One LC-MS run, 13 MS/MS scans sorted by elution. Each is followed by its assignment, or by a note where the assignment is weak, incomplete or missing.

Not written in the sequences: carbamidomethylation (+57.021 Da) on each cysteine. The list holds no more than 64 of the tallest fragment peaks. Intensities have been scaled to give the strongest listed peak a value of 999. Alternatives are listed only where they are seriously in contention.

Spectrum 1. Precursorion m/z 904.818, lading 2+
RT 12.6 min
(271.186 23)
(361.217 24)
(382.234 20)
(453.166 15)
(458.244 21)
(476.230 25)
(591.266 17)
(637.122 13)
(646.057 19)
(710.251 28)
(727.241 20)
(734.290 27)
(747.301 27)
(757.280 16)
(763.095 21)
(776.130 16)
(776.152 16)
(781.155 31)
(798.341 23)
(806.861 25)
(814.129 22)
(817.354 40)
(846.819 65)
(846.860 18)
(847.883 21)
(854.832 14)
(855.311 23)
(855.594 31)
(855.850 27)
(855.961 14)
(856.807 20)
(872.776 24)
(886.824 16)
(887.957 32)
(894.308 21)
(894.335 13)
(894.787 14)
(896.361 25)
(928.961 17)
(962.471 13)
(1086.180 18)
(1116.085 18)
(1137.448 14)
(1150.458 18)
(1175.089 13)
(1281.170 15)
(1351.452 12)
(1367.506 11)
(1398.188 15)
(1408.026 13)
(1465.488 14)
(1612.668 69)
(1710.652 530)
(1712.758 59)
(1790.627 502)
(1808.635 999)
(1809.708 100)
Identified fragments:
476.230	y4
591.266	y5
710.251	b5
817.354	y7
894.308	b7-H3PO4
1465.488	b12-H3PO4
1808.635	precursor
Interpretation: ES[Phospho]RQES[Phospho]DPEDDDVK (90%)

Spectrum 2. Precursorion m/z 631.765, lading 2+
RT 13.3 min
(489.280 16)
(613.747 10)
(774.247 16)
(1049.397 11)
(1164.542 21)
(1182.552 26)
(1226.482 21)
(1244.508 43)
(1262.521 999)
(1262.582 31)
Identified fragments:
489.280	y5
774.247	b6
1049.397	y9
1262.521	precursor
Interpretation: GRSDY[Phospho]DGIGSR (55%); alternatively GRS[Phospho]DYDGIGSR (5%); alternatively another sequence or form (40%)

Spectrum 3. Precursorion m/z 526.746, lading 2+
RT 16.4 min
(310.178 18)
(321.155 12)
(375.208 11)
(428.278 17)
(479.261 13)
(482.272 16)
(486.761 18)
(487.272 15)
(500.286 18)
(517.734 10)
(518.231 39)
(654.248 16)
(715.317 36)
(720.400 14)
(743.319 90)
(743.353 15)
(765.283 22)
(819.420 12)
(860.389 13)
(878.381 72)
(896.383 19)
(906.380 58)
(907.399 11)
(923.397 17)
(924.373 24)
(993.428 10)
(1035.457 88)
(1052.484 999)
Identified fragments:
310.178	y2
482.272	b4-H2O
500.286	b4
518.231	precursor-NH3^2
715.317	a5
743.319	b5
765.283	y5-H2O
878.381	y6-H2O
896.383	y6
906.380	b6
1052.484	precursor
Interpretation: RLETY[Phospho]YK (99%)

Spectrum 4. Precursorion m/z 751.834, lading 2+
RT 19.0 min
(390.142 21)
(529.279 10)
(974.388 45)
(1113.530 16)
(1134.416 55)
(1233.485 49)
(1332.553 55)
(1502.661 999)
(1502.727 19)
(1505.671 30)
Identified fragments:
390.142	y2
529.279	b5
974.388	y7
1113.530	b10
1134.416	y8
1233.485	y9
1332.553	y10
1502.661	precursor
Interpretation: AVVVCPKDEDY[Phospho]K (90%)

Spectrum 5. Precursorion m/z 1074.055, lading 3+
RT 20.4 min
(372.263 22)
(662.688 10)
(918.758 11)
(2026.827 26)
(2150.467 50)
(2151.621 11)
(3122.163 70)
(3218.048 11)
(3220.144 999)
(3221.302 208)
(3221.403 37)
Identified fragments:
372.263	y3
3220.144	precursor
Interpretation: HNQGDSDDDVEETHPMDGNDS[Phospho]DY[Phospho]DPKK (15%); alternatively HNQGDS[Phospho]DDDVEETHPMDGNDS[Phospho]DYDPKK (15%); alternatively HNQGDS[Phospho]DDDVEETHPMDGNDSDY[Phospho]DPKK (10%); alternatively HNQGDSDDDVEET[Phospho]HPMDGNDS[Phospho]DYDPKK (5%); alternatively another sequence or form (55%)

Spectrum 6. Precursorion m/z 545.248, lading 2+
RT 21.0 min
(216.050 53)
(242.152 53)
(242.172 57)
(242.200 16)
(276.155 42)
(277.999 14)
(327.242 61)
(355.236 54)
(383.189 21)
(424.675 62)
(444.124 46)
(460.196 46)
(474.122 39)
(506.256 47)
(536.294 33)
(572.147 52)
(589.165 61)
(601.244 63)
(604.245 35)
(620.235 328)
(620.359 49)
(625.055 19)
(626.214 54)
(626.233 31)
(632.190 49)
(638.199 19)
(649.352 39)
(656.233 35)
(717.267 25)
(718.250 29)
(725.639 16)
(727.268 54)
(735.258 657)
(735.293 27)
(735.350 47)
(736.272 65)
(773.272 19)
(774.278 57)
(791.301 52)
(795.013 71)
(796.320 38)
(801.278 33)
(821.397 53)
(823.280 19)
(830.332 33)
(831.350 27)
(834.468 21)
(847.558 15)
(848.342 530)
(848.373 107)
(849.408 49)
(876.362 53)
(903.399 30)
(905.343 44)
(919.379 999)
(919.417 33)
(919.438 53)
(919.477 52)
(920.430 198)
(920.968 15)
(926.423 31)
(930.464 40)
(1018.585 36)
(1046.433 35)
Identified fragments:
242.152	b3
276.155	y2
355.236	b4
424.675	y6^2
460.196	y7^2
620.235	y4
735.258	y5
796.320	b7-H2O
830.332	y6-H2O
848.342	y6
919.379	y7
Interpretation: AVALDTY[Phospho]EK (98%)

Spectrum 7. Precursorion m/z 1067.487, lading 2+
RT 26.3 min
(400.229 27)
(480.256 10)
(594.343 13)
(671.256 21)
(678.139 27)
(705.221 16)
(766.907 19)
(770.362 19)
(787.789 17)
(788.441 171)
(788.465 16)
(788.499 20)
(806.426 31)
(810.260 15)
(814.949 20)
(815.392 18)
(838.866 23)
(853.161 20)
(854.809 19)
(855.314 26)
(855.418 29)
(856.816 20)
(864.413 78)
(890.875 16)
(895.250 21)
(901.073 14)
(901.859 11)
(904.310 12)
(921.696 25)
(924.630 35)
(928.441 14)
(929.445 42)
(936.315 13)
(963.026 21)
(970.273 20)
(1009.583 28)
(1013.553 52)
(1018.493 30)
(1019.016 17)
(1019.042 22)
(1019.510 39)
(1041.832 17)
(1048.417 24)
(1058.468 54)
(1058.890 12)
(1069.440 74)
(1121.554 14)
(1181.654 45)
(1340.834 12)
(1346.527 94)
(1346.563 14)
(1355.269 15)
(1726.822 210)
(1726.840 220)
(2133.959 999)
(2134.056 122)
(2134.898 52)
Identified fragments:
400.229	y3
480.256	y4-NH3
594.343	y5
788.441	y7
815.392	y16^2
855.418	y17-NH3^2
928.441	y18^2
1013.553	y10
1018.493	precursor-H3PO4^2
1058.468	precursor-H2O^2
1181.654	y12
1346.527	b13
1726.840	y17
2133.959	precursor
Interpretation: DYEPPS[Phospho]PSPAPGAPPPPPQR (45%); alternatively DYEPPSPS[Phospho]PAPGAPPPPPQR (45%)

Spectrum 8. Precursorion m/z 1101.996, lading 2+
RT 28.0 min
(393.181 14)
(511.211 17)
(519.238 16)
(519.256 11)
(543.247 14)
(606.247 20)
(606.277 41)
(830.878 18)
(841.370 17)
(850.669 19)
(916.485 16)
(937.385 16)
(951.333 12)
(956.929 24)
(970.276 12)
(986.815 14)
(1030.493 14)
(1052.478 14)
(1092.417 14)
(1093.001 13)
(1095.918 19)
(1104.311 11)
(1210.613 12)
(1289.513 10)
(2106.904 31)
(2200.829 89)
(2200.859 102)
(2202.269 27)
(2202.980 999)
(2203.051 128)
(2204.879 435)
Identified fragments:
519.238	y4
543.247	b5
606.277	y5
830.878	y15^2
1093.001	precursor-H2O^2
2202.980	precursor
Interpretation: TPESQPDTPPGT[Phospho]PLVSQDEK (40%); alternatively TPESQPDT[Phospho]PPGTPLVSQDEK (20%); alternatively another sequence or form (40%)

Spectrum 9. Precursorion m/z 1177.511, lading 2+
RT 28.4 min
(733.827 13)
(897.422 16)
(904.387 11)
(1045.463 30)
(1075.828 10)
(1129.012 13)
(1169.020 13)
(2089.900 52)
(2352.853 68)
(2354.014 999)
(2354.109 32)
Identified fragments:
897.422	y17-H3PO4^2
1045.463	y19^2
2089.900	y19
2354.014	precursor
Interpretation: YTPTSPSYSPSSPEYTPTS[Phospho]PK (20%); alternatively YTPTSPSYSPSSPEYT[Phospho]PTSPK (10%); alternatively YTPTSPSYSPSS[Phospho]PEYTPTSPK (10%); alternatively YTPTSPSYS[Phospho]PSSPEYTPTSPK (5%); alternatively another sequence or form (55%)

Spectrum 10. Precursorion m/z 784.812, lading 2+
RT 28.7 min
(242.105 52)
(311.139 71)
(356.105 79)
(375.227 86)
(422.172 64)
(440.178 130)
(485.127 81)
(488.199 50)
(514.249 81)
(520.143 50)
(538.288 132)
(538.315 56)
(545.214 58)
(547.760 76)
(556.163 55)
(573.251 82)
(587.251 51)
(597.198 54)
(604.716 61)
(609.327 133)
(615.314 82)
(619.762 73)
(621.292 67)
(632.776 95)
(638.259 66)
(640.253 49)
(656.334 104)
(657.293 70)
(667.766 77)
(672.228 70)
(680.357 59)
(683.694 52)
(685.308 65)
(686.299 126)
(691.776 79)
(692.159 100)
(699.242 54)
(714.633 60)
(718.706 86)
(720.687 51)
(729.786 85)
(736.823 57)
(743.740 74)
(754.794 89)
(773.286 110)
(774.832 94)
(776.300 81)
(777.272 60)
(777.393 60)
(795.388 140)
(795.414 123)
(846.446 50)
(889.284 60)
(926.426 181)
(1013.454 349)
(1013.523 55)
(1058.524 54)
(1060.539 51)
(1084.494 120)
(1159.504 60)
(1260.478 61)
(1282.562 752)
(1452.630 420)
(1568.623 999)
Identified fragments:
375.227	y3
485.127	b4
538.288	y4
545.214	b6-H3PO4
556.163	b5
609.327	y5
680.357	y6
685.308	y13-H3PO4^2
776.300	precursor-NH3^2
795.388	y7
926.426	y8
1013.454	y9
1084.494	y10
1282.562	y12-H3PO4
1568.623	precursor
Interpretation: TSS[Phospho]EASMDAAYLDK (55%); alternatively TS[Phospho]SEASMDAAYLDK (30%); alternatively T[Phospho]SSEASMDAAYLDK (15%)

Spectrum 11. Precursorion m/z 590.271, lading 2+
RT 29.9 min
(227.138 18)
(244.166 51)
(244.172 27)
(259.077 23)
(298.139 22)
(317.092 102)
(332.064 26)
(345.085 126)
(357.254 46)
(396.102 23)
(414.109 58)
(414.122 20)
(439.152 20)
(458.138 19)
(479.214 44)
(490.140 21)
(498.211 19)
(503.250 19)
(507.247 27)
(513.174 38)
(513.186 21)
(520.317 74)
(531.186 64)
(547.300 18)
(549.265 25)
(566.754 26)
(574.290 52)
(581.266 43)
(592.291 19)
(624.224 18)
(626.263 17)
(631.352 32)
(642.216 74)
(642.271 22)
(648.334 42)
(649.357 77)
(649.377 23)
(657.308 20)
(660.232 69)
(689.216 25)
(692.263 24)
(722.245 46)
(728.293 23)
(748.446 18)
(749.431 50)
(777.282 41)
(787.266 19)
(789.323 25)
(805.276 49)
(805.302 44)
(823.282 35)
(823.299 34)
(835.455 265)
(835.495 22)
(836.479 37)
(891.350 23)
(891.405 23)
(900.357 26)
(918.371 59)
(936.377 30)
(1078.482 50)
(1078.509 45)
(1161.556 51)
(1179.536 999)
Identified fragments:
227.138	y2-NH3
244.166	y2
317.092	a2
345.085	b2
357.254	y3
414.109	b3-H2O
479.214	SVEY internal
503.250	EYLP internal
513.174	b4-H2O
520.317	y4
531.186	b4
581.266	precursor-H2O^2
631.352	y5-H2O
642.216	b5-H2O
649.357	y5
660.232	b5
805.276	b6-H2O
823.299	b6
835.455	y7
918.371	b7-H2O
936.377	b7
1078.482	y8
1179.536	precursor
Interpretation: TY[Phospho]SVEYLPK (99%)

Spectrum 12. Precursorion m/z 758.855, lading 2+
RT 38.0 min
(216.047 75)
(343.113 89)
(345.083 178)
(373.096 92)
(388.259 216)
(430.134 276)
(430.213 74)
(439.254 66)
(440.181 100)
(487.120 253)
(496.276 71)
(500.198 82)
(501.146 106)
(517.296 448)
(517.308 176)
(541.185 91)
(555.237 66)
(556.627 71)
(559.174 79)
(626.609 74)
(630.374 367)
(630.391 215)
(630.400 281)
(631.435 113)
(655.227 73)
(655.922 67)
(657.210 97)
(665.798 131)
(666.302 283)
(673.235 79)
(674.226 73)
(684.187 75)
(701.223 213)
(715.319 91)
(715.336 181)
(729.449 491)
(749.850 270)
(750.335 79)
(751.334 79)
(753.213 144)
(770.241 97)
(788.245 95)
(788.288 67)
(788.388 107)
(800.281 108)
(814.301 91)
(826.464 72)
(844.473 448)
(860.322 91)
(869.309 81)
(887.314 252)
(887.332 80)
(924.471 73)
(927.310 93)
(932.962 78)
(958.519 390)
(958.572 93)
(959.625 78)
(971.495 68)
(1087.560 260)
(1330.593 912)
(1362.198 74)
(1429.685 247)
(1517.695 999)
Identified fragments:
388.259	y3
430.134	b3
487.120	Y[Phospho]EN internal
517.296	y4
559.174	b4
630.374	y5
665.798	y10^2
715.336	y11^2
729.449	y6
749.850	precursor-H2O^2
750.335	precursor-NH3^2
770.241	b6-H2O
788.245	b6
826.464	y7-H2O
844.473	y7
869.309	b7-H2O
887.314	b7
958.519	y8
1087.560	y9
1330.593	y10
1429.685	y11
Interpretation: SVY[Phospho]ENDVLEQLK (99%)

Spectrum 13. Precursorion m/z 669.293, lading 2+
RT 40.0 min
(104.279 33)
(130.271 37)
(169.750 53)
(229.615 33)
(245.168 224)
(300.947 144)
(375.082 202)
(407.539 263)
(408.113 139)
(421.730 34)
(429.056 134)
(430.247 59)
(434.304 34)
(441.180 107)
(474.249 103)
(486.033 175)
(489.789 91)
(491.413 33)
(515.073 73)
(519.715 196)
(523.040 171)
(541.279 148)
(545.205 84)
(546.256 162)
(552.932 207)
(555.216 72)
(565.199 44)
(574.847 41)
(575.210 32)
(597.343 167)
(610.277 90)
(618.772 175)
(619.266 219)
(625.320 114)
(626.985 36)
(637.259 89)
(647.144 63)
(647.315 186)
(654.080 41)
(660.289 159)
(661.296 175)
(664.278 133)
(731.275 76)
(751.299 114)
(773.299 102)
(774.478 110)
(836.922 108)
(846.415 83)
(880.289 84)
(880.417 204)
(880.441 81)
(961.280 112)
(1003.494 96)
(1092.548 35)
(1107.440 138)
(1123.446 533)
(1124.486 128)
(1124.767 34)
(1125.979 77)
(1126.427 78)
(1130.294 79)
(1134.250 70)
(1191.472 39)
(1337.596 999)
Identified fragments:
430.247	y3
541.279	y4-H2O
545.205	b4
618.772	y9^2
660.289	precursor-H2O^2
880.417	y7
1123.446	y8
1191.472	b9
Interpretation: TLY[Phospho]SFSEWPK (99%)

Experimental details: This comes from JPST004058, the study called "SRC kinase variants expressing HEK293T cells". organism=Homo sapiens. HEK293T cells expressing GFP-fused SRC kinase domain variants were compared with GFP-only control cells. Phosphopeptides were enriched and analysed by phosphoproteomics to study the effects of the variants. Conditions of this sample: strain: HEK293T; material: cell lysate; extract: TiO2 phosphopeptide enrichment. Proteolysis: trypsin.